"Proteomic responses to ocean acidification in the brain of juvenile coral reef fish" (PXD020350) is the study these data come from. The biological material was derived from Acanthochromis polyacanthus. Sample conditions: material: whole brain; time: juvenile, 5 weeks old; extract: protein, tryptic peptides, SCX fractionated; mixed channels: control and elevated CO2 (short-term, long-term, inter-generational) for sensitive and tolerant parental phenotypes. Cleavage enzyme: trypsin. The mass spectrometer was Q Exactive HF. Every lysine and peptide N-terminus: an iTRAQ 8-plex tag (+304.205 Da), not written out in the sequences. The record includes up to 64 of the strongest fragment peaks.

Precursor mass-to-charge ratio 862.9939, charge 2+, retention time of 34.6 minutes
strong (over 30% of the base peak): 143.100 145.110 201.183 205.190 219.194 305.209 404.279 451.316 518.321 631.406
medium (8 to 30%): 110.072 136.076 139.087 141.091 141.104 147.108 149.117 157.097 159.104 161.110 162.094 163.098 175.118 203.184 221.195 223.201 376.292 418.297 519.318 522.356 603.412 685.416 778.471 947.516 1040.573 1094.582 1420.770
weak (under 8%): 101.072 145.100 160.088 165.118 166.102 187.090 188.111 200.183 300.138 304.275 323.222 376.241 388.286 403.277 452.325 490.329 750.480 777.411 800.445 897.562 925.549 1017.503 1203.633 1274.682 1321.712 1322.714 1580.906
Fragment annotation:
- imm. Y, 136.076
- a_1, 376.292
- b_1, 404.279
- y_1, 451.316
- a_2, 490.329
- b_2, 518.321
- y_2, 522.356
- a_3, 603.412
- b_3, 631.406
- y_3, 685.416
- a_4, 750.480
- b_4, 778.471
- y_4, 800.445
- b_5, 925.549
- y_5, 947.516
- b_6, 1040.573
- y_6, 1094.582
- b_7, 1203.633
- b_8, 1274.682
- y_8, 1321.712
- y_8 M+1, 1322.714
Top hit: VNIFFDYAK, 0.99
Modifications: only the fixed ones
Molecular formula: C69[13C]14H125N17[15N]2O20
Mass error: -1.5 ppm
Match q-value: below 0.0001
Neutral mass: 1723.973 Da
Order taken from the database: none